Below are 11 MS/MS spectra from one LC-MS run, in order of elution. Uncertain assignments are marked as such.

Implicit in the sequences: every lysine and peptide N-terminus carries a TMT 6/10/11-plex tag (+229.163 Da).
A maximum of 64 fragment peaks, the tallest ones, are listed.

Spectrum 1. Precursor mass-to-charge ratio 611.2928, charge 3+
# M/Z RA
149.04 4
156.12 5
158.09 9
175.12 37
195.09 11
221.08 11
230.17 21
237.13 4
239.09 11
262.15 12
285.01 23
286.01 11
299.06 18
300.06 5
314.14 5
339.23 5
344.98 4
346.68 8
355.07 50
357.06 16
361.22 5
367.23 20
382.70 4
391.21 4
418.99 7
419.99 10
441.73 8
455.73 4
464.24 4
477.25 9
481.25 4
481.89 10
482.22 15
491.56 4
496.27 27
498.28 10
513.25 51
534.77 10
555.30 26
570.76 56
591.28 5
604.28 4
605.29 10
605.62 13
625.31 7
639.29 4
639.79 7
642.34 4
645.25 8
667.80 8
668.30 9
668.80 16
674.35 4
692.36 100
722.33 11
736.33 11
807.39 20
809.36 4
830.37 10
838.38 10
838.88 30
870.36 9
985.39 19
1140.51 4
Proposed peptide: HEEREDDHGHVSR
How sure: 0.99
Formula: C71[13C]4H115N26[15N]O27
Calculated mass: 1830.8560 Da
Precursor mass error: +0.3 ppm
Annotation: 175.12 y1, 262.15 y2, 361.22 y3, 498.28 y4, 555.30 y5, 692.36 y6, 346.68 y6++, 807.39 y7, 604.28 y10++, 668.80 y11++, 367.23 b1, 496.27 b2, 625.31 b3, 391.21 b4++, 455.73 b5++, 513.25 b6++, 1140.51 b7, 570.76 b7++, 639.29 b8++, 667.80 b9++, 736.33 b10++, 158.09 y1-NH3, 481.25 y4-NH3, 674.35 y6-H2O, 382.70 b4-NH3++, 339.23 a1, 605.29 prec-H2O+++, 605.62 prec-NH3+++, 195.09 internal-HG, 237.13 internal-HV, 230.17 cleaved tag, 668.30 b9++ iso1

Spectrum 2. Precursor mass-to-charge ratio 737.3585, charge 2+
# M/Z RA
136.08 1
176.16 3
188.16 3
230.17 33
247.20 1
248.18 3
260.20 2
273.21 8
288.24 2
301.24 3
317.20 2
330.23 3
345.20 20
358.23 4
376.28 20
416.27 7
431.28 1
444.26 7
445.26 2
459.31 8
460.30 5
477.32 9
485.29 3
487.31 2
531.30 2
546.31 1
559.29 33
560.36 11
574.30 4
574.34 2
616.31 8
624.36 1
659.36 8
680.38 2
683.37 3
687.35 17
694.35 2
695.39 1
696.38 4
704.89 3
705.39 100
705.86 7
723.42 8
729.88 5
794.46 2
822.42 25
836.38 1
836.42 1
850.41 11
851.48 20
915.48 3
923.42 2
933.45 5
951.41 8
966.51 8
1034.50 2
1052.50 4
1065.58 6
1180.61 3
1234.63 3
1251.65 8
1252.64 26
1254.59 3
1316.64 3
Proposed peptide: QSEMMDM[Oxidation]K
How sure: 0.90
Formula: C54[13C]8H106N12[15N]2O20S3
Calculated mass: 1472.7079 Da
Precursor mass error: -3.7 ppm
Annotation: 376.28 y1, 358.23 b1, 445.26 b2, 574.30 b3, 836.38 b5, 951.41 b6, 459.31 y2-CH4SO, 574.34 y3-CH4SO, 836.42 y5-CH4SO, 330.23 a1, 546.31 a3, 923.42 a6, 230.17 cleaved tag
Probably co-isolated: DVDGAYM[Oxidation]TK (2+, m/z 737.39): 444.26 b2, 477.32 y2, 559.29 b3, 616.31 b4, 624.36 y3, 687.35 b5, 850.41 b6, 915.48 y6

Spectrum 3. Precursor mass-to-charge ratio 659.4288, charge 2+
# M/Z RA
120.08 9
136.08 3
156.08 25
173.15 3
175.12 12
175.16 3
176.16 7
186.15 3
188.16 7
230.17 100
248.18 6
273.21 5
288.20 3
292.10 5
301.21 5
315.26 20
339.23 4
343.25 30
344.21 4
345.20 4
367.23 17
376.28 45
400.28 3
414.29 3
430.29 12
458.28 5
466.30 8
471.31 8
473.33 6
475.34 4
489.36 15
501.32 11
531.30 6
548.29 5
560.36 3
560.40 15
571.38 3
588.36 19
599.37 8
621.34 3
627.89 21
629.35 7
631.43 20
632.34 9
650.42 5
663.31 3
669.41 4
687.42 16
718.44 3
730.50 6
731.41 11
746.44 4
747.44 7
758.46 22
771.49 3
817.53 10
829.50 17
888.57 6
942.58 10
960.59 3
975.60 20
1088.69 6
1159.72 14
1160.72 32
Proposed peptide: LSASVAALK
How sure: 0.99
Formula: C54[13C]8H110N12[15N]2O16
Calculated mass: 1316.8433 Da
Precursor mass error: -0.2 ppm
Annotation: 376.28 y1, 489.36 y2, 560.40 y3, 631.43 y4, 730.50 y5, 817.53 y6, 888.57 y7, 975.60 y8, 343.25 b1, 430.29 b2, 501.32 b3, 588.36 b4, 687.42 b5, 758.46 b6, 829.50 b7, 942.58 b8, 669.41 b5-H2O, 315.26 a1, 473.33 a3, 560.36 a4, 650.42 prec-H2O++, 230.17 cleaved tag

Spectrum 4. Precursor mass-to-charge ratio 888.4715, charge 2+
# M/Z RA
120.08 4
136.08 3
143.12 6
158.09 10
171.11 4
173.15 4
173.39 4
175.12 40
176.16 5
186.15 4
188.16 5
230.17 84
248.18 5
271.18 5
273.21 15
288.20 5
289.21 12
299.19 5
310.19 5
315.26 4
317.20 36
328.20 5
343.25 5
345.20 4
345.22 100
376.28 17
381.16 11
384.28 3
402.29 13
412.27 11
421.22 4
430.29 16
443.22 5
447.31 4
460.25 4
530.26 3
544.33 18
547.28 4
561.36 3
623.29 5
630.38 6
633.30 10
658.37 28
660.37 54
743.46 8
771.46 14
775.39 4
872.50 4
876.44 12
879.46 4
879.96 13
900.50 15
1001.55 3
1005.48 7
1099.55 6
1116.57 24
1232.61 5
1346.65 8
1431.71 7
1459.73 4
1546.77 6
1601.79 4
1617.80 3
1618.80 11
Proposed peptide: SINNLETDLSDGLR
How sure: 0.99
Formula: C71[13C]4H127N20[15N]O28
Calculated mass: 1774.9264 Da
Precursor mass error: +1.2 ppm
Annotation: 175.12 y1, 288.20 y2, 345.22 y3, 460.25 y4, 547.28 y5, 660.37 y6, 775.39 y7, 876.44 y8, 1005.48 y9, 1232.61 y11, 1346.65 y12, 1459.73 y13, 317.20 b1, 430.29 b2, 544.33 b3, 658.37 b4, 771.46 b5, 900.50 b6, 1001.55 b7, 1116.57 b8, 1431.71 b11, 158.09 y1-NH3, 271.18 y2-NH3, 328.20 y3-NH3, 443.22 y4-NH3, 530.26 y5-NH3, 412.27 b2-H2O, 1099.55 b8-NH3, 289.21 a1, 402.29 a2, 630.38 a4, 743.46 a5, 872.50 a6, 879.46 prec-H2O++, 879.96 prec-NH3++, 143.12 internal-GL-CO, 171.11 internal-GL, 230.17 cleaved tag

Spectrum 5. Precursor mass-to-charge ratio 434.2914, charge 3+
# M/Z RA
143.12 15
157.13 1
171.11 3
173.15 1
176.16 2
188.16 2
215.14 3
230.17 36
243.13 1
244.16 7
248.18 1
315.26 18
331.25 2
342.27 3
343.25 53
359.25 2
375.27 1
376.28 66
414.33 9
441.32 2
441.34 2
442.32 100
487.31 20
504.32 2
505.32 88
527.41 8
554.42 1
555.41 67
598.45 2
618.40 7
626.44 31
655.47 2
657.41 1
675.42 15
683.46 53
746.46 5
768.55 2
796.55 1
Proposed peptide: IVIAGLEK
How sure: 0.99
Formula: C55[13C]8H111N11[15N]2O15
Calculated mass: 1299.8532 Da
Precursor mass error: -0.6 ppm
Annotation: 376.28 y1, 505.32 y2, 618.40 y3, 675.42 y4, 746.46 y5, 343.25 b1, 442.32 b2, 555.41 b3, 626.44 b4, 683.46 b5, 796.55 b6, 359.25 y1-NH3, 487.31 y2-H2O, 244.16 y2-H2O++, 657.41 y4-H2O, 315.26 a1, 414.33 a2, 527.41 a3, 598.45 a4, 655.47 a5, 768.55 a6, 143.12 internal-GL-CO, 171.11 internal-GL, 215.14 internal-LE-CO, 243.13 internal-LE, 230.17 cleaved tag

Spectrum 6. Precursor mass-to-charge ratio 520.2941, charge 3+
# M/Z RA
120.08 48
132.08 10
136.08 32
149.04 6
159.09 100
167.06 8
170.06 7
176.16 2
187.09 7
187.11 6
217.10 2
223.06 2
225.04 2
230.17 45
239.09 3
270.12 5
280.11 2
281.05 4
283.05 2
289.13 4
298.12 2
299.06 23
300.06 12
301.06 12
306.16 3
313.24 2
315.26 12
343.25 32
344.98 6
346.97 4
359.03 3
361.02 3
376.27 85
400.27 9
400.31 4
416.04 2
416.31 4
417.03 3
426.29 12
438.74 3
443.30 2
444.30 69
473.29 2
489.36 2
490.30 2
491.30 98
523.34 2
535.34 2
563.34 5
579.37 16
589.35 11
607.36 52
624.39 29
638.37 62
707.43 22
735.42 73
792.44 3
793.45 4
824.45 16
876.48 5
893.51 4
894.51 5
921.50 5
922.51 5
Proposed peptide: ITYQWFDK
How sure: 0.99
Formula: C70[13C]8H113N13[15N]2O18
Calculated mass: 1557.8597 Da
Precursor mass error: +0.5 ppm
Annotation: 376.27 y1, 491.30 y2, 638.37 y3, 824.45 y4, 343.25 b1, 444.30 b2, 607.36 b3, 735.42 b4, 921.50 b5, 473.29 y2-H2O, 426.29 b2-H2O, 589.35 b3-H2O, 315.26 a1, 416.31 a2, 579.37 a3, 707.43 a4, 893.51 a5, 120.08 immonium F, 136.08 immonium Y, 159.09 immonium W, 230.17 cleaved tag, 894.51 a5 iso1, 922.51 b5 iso1

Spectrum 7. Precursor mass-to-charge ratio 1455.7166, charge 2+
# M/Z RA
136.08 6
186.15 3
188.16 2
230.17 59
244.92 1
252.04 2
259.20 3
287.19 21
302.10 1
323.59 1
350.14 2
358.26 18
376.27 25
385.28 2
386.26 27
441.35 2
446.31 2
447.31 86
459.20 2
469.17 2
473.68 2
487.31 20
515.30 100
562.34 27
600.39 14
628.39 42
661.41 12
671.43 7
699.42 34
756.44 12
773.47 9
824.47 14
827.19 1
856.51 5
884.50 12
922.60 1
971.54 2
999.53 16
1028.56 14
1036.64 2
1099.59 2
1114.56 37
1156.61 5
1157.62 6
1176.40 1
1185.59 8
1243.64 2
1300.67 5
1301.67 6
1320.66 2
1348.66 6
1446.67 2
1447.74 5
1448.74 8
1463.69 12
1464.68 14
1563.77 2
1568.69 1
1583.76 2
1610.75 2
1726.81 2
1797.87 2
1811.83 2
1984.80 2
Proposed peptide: GVEIAGQDDAYDFGSGAGFYVDAK
How sure: 0.99
Formula: C125[13C]8H194N28[15N]2O43
Calculated mass: 2909.4125 Da
Precursor mass error: +2.1 ppm
Annotation: 376.27 y1, 447.31 y2, 562.34 y3, 661.41 y4, 824.47 y5, 971.54 y6, 1028.56 y7, 1099.59 y8, 1156.61 y9, 1243.64 y10, 1300.67 y11, 1447.74 y12, 287.19 b1, 386.26 b2, 515.30 b3, 628.39 b4, 699.42 b5, 756.44 b6, 884.50 b7, 999.53 b8, 1114.56 b9, 1185.59 b10, 1348.66 b11, 1463.69 b12, 1610.75 b13, 1811.83 b16, 1446.67 b12-NH3, 259.20 a1, 358.26 a2, 487.31 a3, 600.39 a4, 671.43 a5, 856.51 a7, 1320.66 a11, 302.10 internal-DDA, 350.14 internal-DAY, 136.08 immonium Y, 230.17 cleaved tag, 1157.62 y9 iso1, 1301.67 y11 iso1, 1448.74 y12 iso1, 1464.68 b12 iso1

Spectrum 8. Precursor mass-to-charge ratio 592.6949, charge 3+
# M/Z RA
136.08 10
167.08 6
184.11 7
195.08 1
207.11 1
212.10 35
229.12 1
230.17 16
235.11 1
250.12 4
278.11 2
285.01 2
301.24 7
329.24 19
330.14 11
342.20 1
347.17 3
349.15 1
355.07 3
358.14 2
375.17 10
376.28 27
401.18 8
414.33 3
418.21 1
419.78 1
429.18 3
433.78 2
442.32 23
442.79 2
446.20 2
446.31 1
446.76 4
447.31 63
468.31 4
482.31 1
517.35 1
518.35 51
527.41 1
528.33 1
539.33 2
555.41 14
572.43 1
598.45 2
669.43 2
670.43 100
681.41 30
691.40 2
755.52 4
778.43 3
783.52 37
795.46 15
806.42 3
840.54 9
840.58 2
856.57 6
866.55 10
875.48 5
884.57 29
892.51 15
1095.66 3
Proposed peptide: VILDLTPNYAAK
How sure: 0.99
Formula: C77[13C]8H140N16[15N]2O22
Calculated mass: 1775.0599 Da
Precursor mass error: +1.7 ppm
Annotation: 376.28 y1, 447.31 y2, 518.35 y3, 681.41 y4, 795.46 y5, 892.51 y6, 446.76 y6++, 329.24 b1, 442.32 b2, 555.41 b3, 670.43 b4, 783.52 b5, 884.57 b6, 1095.66 b8, 778.43 y5-NH3, 875.48 y6-NH3, 866.55 b6-H2O, 301.24 a1, 414.33 a2, 527.41 a3, 755.52 a5, 856.57 a6, 184.11 internal-PN-CO, 207.11 internal-YA-CO, 212.10 internal-PN, 229.12 internal-LD, 235.11 internal-YA, 250.12 internal-NY-CO, 278.11 internal-NY, 342.20 internal-ILD, 349.15 internal-NYA, 375.17 internal-PNY, 446.20 internal-PNYA, 136.08 immonium Y, 230.17 cleaved tag

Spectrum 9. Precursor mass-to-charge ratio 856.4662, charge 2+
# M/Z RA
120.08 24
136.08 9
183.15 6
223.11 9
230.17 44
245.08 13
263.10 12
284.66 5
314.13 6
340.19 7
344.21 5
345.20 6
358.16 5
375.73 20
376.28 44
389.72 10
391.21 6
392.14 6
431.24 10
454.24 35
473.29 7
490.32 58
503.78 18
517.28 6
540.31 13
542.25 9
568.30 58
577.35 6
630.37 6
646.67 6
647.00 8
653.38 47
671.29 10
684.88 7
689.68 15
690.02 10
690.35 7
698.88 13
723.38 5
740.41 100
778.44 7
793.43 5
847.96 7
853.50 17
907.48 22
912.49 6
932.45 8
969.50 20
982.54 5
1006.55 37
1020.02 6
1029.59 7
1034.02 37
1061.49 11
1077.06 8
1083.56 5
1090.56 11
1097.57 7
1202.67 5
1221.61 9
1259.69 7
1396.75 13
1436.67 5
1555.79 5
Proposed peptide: DTAIYLVTSWASR
How sure: 0.55
Other contenders: YNHVDTVYNK picked at isotope +1 - 0.15; other - 0.30
Annotation (first sequence): 345.20 b1, 517.28 b3, 630.37 b4, 793.43 b5, 847.96 prec-NH3++, 136.08 immonium Y, 230.17 cleaved tag

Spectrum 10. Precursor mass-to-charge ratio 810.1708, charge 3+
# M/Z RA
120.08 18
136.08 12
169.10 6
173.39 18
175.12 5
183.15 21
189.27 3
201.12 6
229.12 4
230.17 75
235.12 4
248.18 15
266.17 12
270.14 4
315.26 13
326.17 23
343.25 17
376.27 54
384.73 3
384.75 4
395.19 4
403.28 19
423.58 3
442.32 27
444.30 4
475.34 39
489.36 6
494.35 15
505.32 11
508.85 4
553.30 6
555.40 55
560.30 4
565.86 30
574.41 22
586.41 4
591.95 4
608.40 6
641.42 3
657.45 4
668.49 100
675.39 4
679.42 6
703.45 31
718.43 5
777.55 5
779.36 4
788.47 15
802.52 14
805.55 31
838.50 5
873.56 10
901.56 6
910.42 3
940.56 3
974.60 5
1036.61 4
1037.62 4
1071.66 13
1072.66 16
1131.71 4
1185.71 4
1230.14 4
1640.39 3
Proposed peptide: LVIIHPIDINPTAVEVVK
How sure: 0.99
Formula: C108[13C]8H196N24[15N]2O29
Calculated mass: 2427.4871 Da
Precursor mass error: +1.4 ppm
Annotation: 376.27 y1, 475.34 y2, 574.41 y3, 703.45 y4, 802.52 y5, 873.56 y6, 974.60 y7, 1071.66 y8, 1185.71 y9, 343.25 b1, 442.32 b2, 555.40 b3, 668.49 b4, 805.55 b5, 403.28 b5++, 565.86 b8++, 679.42 b10++, 315.26 a1, 777.55 a5, 201.12 internal-ID-CO, 229.12 internal-ID, 235.12 internal-HP, 270.14 internal-PTA, 326.17 internal-PID, 553.30 internal-PIDIN, 230.17 cleaved tag, 1072.66 y8 iso1

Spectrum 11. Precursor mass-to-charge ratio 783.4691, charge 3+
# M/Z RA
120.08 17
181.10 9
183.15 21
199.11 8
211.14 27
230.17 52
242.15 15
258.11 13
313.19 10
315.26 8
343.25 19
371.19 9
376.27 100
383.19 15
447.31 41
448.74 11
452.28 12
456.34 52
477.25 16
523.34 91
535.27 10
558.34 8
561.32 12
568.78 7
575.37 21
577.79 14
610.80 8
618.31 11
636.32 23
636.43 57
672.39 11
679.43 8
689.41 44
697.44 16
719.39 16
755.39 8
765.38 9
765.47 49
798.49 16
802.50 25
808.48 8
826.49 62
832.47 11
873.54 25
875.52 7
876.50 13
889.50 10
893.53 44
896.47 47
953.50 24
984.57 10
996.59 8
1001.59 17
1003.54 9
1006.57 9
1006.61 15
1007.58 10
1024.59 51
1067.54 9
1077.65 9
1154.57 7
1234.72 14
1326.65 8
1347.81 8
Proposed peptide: LLPGSEPTPLIQALNQAK
How sure: 0.99
Formula: C101[13C]8H184N24[15N]2O30
Calculated mass: 2347.3881 Da
Precursor mass error: -1.1 ppm
Annotation: 376.27 y1, 447.31 y2, 575.37 y3, 689.41 y4, 802.50 y5, 873.54 y6, 1001.59 y7, 343.25 b1, 456.34 b2, 697.44 b5, 826.49 b6, 1024.59 b8, 1234.72 b10, 1347.81 b11, 558.34 y3-NH3, 672.39 y4-NH3, 984.57 y7-NH3, 889.50 y15-H2O++, 679.43 b5-H2O, 808.48 b6-H2O, 1006.57 b8-H2O, 315.26 a1, 798.49 a6, 996.59 a8, 181.10 internal-PT-H2O, 183.15 internal-LP-CO, 199.11 internal-PT, 211.14 internal-LP, 242.15 internal-IQ, 313.19 internal-IQA, 452.28 internal-PLIQ, 230.17 cleaved tag, 1007.58 b8-H2O iso1

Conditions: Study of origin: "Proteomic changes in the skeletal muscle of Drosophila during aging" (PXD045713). The sample was taken from Drosophila melanogaster. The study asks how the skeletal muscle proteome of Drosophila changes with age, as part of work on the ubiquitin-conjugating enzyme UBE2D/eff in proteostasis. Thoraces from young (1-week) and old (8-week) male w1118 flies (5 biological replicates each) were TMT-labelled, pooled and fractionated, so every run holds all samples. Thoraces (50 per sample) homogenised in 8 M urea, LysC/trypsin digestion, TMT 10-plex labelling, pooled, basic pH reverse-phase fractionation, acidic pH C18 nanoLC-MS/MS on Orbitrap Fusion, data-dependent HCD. Sample details: run type: fraction series; strain: w1118; material: thorax (skeletal muscle), male; mixed conditions: age 1 week and 8 weeks; fraction: 10. Digestion protease: trypsin. The measurements used Orbitrap Fusion as the mass spectrometer and HCD for fragmentation.